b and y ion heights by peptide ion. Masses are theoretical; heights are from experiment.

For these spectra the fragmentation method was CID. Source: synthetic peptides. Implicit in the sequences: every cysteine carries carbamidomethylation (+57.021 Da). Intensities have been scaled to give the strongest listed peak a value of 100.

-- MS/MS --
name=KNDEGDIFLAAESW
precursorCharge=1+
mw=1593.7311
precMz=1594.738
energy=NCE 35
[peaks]
544.236 | 5% b5
563.246 | 1% y5
659.263 | 20% b6
676.330 | 3% y6
772.347 | 22% b7
823.398 | 3% y7
919.416 | 27% b8
936.483 | 6% y8
1032.500 | 46% b9
1103.537 | 62% b10
1108.531 | 1% y10
1174.574 | 56% b11
1237.573 | 3% y11
1303.616 | 100% b12
1352.600 | 2% y12
1390.649 | 64% b13
1466.643 | 5% y13

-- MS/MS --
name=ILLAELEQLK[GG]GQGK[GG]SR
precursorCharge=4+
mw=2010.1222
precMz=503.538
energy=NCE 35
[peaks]
227.175 | 8% b2
340.259 | 1% b3
373.699 | 5% y6^2+
410.562 | 2% y9^3+
491.271 | 3% y11^3+
494.768 | 8% y7^2+
534.285 | 2% y12^3+
540.339 | 2% b5
551.310 | 7% y8^2+
557.964 | 6% y13^3+
561.310 | 4% y4
584.000 | 1% b14^3+
595.659 | 100% y14^3+
613.011 | 1% b15^3+
615.339 | 4% y9^2+
633.377 | 12% b10^2+
653.423 | 2% b6
679.860 | 3% y10^2+
736.402 | 4% y11^2+
746.390 | 2% y6
800.924 | 4% y12^2+
836.442 | 3% y13^2+
910.524 | 1% b8

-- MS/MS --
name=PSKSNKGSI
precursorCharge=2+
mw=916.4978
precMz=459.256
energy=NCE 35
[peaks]
185.092 | 19% b2
219.134 | 10% y2
276.155 | 10% y3
303.166 | 14% y6^2+
313.187 | 33% b3
321.682 | 10% b6^2+
350.193 | 14% b7^2+
367.214 | 48% y7^2+
393.709 | 100% b8^2+
400.219 | 14% b4
404.250 | 10% y4
410.730 | 67% y8^2+
514.262 | 10% b5
518.293 | 10% y5
605.325 | 76% y6
642.357 | 24% b6
699.378 | 14% b7
733.420 | 57% y7
786.410 | 10% b8
820.452 | 43% y8

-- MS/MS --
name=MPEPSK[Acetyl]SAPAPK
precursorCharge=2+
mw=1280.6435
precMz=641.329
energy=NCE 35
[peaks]
229.101 | 5% b2
244.166 | 13% y2
315.203 | 2% y3
358.143 | 42% b3
370.719 | 2% y7^2+
412.255 | 14% y4
414.235 | 3% y8^2+
462.761 | 28% y9^2+
483.293 | 7% y5
484.231 | 2% b9^2+
519.750 | 9% b10^2+
527.282 | 3% y10^2+
542.228 | 3% b5
568.276 | 3% b11^2+
570.325 | 20% y6
575.809 | 51% y11^2+
712.333 | 5% b6
740.430 | 5% y7
799.365 | 3% b7
827.462 | 4% y8
870.403 | 7% b8
924.515 | 100% y9
967.455 | 2% b9
1038.492 | 17% b10
1053.557 | 12% y10
1135.545 | 2% b11
1150.610 | 9% y11

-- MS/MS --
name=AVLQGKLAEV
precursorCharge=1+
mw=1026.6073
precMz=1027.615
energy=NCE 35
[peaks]
412.255 | 6% b4
469.277 | 8% b5
559.345 | 6% y5
597.372 | 19% b6
616.366 | 17% y6
710.456 | 63% b7
744.425 | 5% y7
781.493 | 62% b8
857.509 | 17% y8
910.536 | 100% b9

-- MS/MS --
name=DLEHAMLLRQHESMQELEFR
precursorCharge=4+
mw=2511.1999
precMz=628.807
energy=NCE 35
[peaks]
229.118 | 4% b2
282.661 | 2% y4^2+
322.187 | 42% y2
347.182 | 1% y5^2+
358.161 | 2% b3
403.213 | 1% b10^3+
411.211 | 5% y6^2+
448.900 | 3% b11^3+
451.230 | 33% y3
476.731 | 6% y7^2+
491.914 | 29% b12^3+
495.220 | 4% b4
520.247 | 2% y8^2+
520.924 | 67% b13^3+
540.287 | 8% b9^2+
564.314 | 57% y4
566.257 | 7% b5
568.283 | 7% y13^3+
584.769 | 2% y9^2+
604.316 | 6% b10^2+
605.977 | 4% y14^3+
607.291 | 100% b15^3+
650.305 | 28% b16^3+
672.846 | 13% b11^2+
673.336 | 25% y16^3+
688.000 | 16% b17^3+
693.357 | 50% y5
697.297 | 2% b6
719.023 | 33% y17^3+
731.014 | 19% b18^3+
737.367 | 23% b12^2+
762.037 | 39% y18^3+
780.037 | 3% b19^3+
780.883 | 29% b13^2+
795.378 | 2% y12^2+
799.732 | 2% y19^3+
810.381 | 1% b7
821.415 | 30% y6
846.403 | 24% b14^2+
851.920 | 3% y13^2+
908.462 | 3% y14^2+
910.433 | 16% b15^2+
923.466 | 1% b8
952.456 | 7% y7
973.982 | 2% y15^2+
974.954 | 30% b16^2+
1009.501 | 3% y16^2+
1031.496 | 3% b17^2+
1039.488 | 7% y8

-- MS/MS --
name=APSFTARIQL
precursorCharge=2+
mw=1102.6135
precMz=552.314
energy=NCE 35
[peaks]
169.097 | 6% b2
256.129 | 8% b3
260.160 | 7% y2
366.195 | 1% b7^2+
373.245 | 6% y3
403.198 | 15% b4
422.737 | 3% b8^2+
424.753 | 1% y7^2+
468.269 | 8% y8^2+
486.767 | 89% b9^2+
504.245 | 10% b5
516.795 | 100% y9^2+
529.346 | 23% y4
575.282 | 4% b6
600.383 | 40% y5
701.430 | 72% y6
731.383 | 16% b7
844.468 | 27% b8
848.499 | 23% y7
935.531 | 50% y8
972.526 | 5% b9

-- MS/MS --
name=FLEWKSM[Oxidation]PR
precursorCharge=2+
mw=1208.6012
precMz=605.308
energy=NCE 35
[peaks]
261.160 | 37% b2
272.172 | 15% y2
390.202 | 34% b3
410.710 | 24% y6^2+
419.207 | 12% y3
475.232 | 29% y7^2+
506.239 | 100% y4
531.774 | 24% y8^2+
576.282 | 24% b4
634.334 | 56% y5
704.377 | 5% b5
791.409 | 7% b6
820.413 | 80% y6
938.444 | 12% b7
949.456 | 41% y7